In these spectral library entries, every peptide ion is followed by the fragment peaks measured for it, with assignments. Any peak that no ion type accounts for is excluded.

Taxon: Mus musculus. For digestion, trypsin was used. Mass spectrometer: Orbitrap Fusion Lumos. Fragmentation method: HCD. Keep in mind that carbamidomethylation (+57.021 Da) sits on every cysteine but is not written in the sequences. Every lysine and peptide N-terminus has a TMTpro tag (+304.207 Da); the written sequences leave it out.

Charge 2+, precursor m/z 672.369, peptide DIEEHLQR
110.071,2186 (Imm-H); 158.092,797 (y1-NH3); 175.119,4869 (y1)
286.151,819 (y2-NH3); 303.177,1554 (y2); 305.214,1739 (whole tag)
416.262,871 (y3); 420.242,4466 (b1); 464.738,4498 (b5++)
533.326,806 (b2); 536.296,1467 (y4-NH3); 553.321,7551 (y4)
585.310,1140 (b7++); 662.370,2510 (b3); 663.852,2383 (p-NH3++)
682.364,3967 (y5); 791.411,5648 (b4); 811.406,1119 (y6)
900.477,694 (a5); 924.490,10000 (y7); 928.471,2479 (b5)
1041.553,1279 (b6)
Estimated confidence: 0.99

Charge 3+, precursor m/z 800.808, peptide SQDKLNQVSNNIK
305.215,2725 (whole tag); 451.320,10000 (y1); 534.324,1131 (b4++)
564.405,3785 (y2); 635.333,3528 (b3); 647.884,2861 (b6++)
678.448,3048 (y3); 711.914,6371 (b7++); 761.449,2809 (b8++)
792.490,3123 (y4); 795.130,4343 (p-NH3+++); 804.960,1872 (b9++)
861.985,2028 (b10++); 879.522,7364 (y5); 883.542,2057 (y10++)
910.504,1833 (b11-NH3++); 919.000,1712 (b11++); 975.554,1258 (b12++)
978.594,2542 (y6); 1220.685,1724 (y8); 1294.767,1456 (b6)
Estimated confidence: 0.99

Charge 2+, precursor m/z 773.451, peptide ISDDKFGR
175.119,3817 (y1); 232.141,1440 (y2); 305.214,4037 (whole tag)
390.304,2203 (a1); 406.259,2251 (y4++); 418.299,3159 (b1)
463.773,2804 (y5++); 620.361,2284 (b3); 735.383,2739 (b4)
764.441,1992 (p-H2O++); 764.934,3344 (p-NH3++); 811.512,10000 (y4)
909.510,1416 (y5-NH3); 926.539,9362 (y5); 1024.540,1518 (y6-NH3)
1128.597,5744 (y7)
Estimated confidence: 0.95

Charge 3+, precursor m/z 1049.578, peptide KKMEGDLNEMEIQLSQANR
175.119,4218 (y1); 272.136,1679 (y2-NH3); 305.215,3054 (whole tag)
360.199,2539 (y3); 488.258,2267 (y4); 575.291,6181 (y5)
585.413,1103 (b2++); 688.371,3255 (y6); 715.457,2397 (b4++)
737.520,2982 (b1); 801.479,10000 (b6++); 816.434,6142 (y7)
858.020,1619 (b7++); 915.047,2303 (b8++); 929.516,7320 (y8)
979.565,4964 (b9++); 1043.904,2162 (p-NH3+++); 1045.082,1647 (b10++)
1058.560,3733 (y9); 1109.604,5187 (b11++); 1166.149,2231 (b12++)
1189.604,5796 (y10); 1230.170,1556 (b13++); 1318.649,2331 (y11)
1415.654,1126 (y12-NH3); 1432.690,2004 (y12); 1486.789,2013 (b18++)
1545.767,7538 (y13); 1643.772,1197 (y14-NH3); 1717.823,3085 (y15)
Estimated confidence: 0.99